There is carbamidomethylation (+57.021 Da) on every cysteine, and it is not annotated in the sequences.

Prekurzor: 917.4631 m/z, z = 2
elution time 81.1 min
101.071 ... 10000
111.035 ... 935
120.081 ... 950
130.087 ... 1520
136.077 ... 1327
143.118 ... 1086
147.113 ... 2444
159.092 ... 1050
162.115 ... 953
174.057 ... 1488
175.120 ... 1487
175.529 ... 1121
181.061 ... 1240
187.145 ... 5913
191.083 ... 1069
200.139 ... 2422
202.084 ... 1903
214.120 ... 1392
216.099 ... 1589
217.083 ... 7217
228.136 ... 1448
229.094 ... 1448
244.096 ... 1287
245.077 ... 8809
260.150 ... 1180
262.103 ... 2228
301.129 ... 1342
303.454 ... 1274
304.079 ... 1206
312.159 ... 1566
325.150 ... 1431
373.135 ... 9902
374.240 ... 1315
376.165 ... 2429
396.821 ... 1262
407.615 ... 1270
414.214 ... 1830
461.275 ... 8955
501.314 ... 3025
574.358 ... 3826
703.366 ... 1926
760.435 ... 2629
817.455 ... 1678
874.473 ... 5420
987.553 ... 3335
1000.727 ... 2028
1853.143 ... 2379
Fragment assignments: y1 = 147.113, y3 = 374.240, y4 = 461.275, y5 = 574.358, y6 = 760.435, y7 = 874.473, y8 = 987.553, b2 = 245.077, b3 = 373.135, y1-NH3 = 130.087, a2 = 217.083, internal QV-CO = 200.139, internal SN = 202.084, internal VN = 214.120, internal QV = 228.136, internal NN = 229.094, internal NW = 301.129, internal NNF = 376.165, internal LNW = 414.214, Q immonium = 101.071, F immonium = 120.081, W immonium = 159.092
Proposed sequence: DEQVNNFLNWISNLK (prob. 0.99)
Modifications: none
Mass error: +3.2 ppm
Explained intensity: 66%
Backbone bonds with an ion: 9 of 14
Measured neutral mass: 1832.912 Da

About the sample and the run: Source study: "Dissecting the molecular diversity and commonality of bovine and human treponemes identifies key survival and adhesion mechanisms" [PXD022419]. Conditions of this sample: organism: Treponema pedis; material: cell pellet. The enzyme used for digestion was trypsin. The instrument used was Q Exactive.